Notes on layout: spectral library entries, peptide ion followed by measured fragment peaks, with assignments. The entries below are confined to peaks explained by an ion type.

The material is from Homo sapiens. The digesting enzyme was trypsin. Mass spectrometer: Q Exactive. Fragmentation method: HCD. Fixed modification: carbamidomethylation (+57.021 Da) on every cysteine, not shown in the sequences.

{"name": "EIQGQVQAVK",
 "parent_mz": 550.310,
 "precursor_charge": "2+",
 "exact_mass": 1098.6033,
 "mz": [101.071,102.055,129.102,130.086,143.118,147.112,171.112,186.087,215.138,225.122,228.134,242.149,243.132,246.181,285.156,299.171,314.144,317.218,353.181,410.202,413.213,428.250,445.276,544.344,672.404,729.423,840.457,857.480],
 "intensity": [68,19,37,27,9,46,7,21,100,23,11,8,8,15,7,15,9,29,21,8,6,15,22,25,6,55,25,17],
 "assignment": ["Imm-Q","a1","y1-H2O","y1-NH3","internal AV-CO","y1","internal AV","internal QG","a2","b2-H2O","internal QV","internal IQ","b2","y2","internal GQV","internal IQG","internal QGQ","y3","b3-H2O","b4-H2O","internal QGQV","y4-NH3","y4","y5","y6","y7","y8-NH3","y8"]}
ID confidence: 99%

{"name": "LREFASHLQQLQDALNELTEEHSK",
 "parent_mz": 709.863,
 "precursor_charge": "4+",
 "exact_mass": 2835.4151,
 "mz": [101.071,102.055,110.071,120.081,147.112,215.139,216.098,225.098,228.133,234.144,242.149,244.092,353.188,357.175,370.209,371.203,421.218,477.764,482.234,497.196,500.245,541.789,605.818,611.275,617.336,629.286,662.360,704.371,726.388,730.334,775.392,783.902,810.909,819.420,841.430,843.418,875.959,954.504,972.460,1082.566,1086.502],
 "intensity": [18,21,48,51,11,8,9,15,14,16,10,34,14,17,8,31,22,11,8,9,19,38,78,10,9,21,39,14,25,89,17,100,13,77,19,38,12,19,15,16,31],
 "assignment": ["Imm-Q","Imm-E","Imm-H","Imm-F","y1","internal LT","internal QD-CO","internal SH","internal LN","y2","internal LQ","internal QD","y3-H2O","internal LQD","internal LQQ","y3","b7²⁺","b8²⁺","y4-H2O","internal TEEH","y4","b9²⁺","b10²⁺","y5-H2O","b5","y5","b11²⁺","b6","b12²⁺","y6","b13-NH3²⁺","b13²⁺","b14-NH3²⁺","b14²⁺","b7","y7","b15²⁺","b8","y8","b9","y9"]}
ID confidence: 99%

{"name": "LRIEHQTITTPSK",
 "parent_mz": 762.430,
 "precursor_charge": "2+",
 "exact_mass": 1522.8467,
 "mz": [101.072,110.072,129.103,130.086,147.113,157.097,185.092,199.109,203.104,216.134,234.145,253.167,270.193,313.187,331.198,389.224,430.741,432.246,439.745,487.284,496.291,512.319,533.292,537.807,588.333,597.338,649.379,753.920,777.439,860.469,875.490,878.486,963.576,991.567,1074.612,1075.601,1092.624,1165.667,1175.656,1193.666],
 "intensity": [3,13,21,13,25,5,14,4,4,8,28,7,3,13,100,8,14,18,27,7,6,11,10,18,5,5,12,9,7,3,2,8,11,11,9,5,9,21,21,18],
 "assignment": ["Imm-Q","Imm-H","y1-H2O","y1-NH3","y1","internal PS-CO","internal PS","internal TP","internal TT","y2-H2O","y2","b2-NH3","b2","y3-H2O","y3","b6²⁺","b7-H2O²⁺","y4","b7²⁺","b8-H2O²⁺","b8²⁺","b4","y5","b9-H2O²⁺","b10-H2O²⁺","b10²⁺","b5","prec-NH3²⁺","b6","b7-H2O","y8","b7","a8","b8","b9-H2O","b9-NH3","b9","a10","b10-H2O","b10"]}
ID confidence: 99%

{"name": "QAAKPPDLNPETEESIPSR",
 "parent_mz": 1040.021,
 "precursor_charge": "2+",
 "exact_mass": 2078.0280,
 "mz": [172.107,175.118,182.092,183.075,185.093,200.102,200.139,212.102,228.133,253.129,254.113,271.139,310.138,342.174,359.203,381.223,382.209,399.234,423.224,472.283,496.282,537.264,559.317,688.362,708.360,840.902,904.942,918.450,1031.010,1031.505,1144.543,1258.582,1371.671,1583.750,1680.798],
 "intensity": [9,18,18,3,3,39,38,3,3,17,11,44,9,4,19,28,4,3,3,3,3,10,7,3,3,100,10,9,22,44,23,7,15,13,50],
 "assignment": ["a2","y1","b2-H2O","b2-NH3","internal PS","b2","internal AK","internal NP","internal LN","b3-H2O","b3-NH3","b3","internal PPD","y3-NH3","y3","b4-H2O","b4-NH3","b4","internal PPDL","y4","b5","internal PPDLN","y5","y6","b7","y15²⁺","y16²⁺","y8","prec-H2O²⁺","prec-NH3²⁺","y10","y11","y12","y14","y15"]}
ID confidence: 99%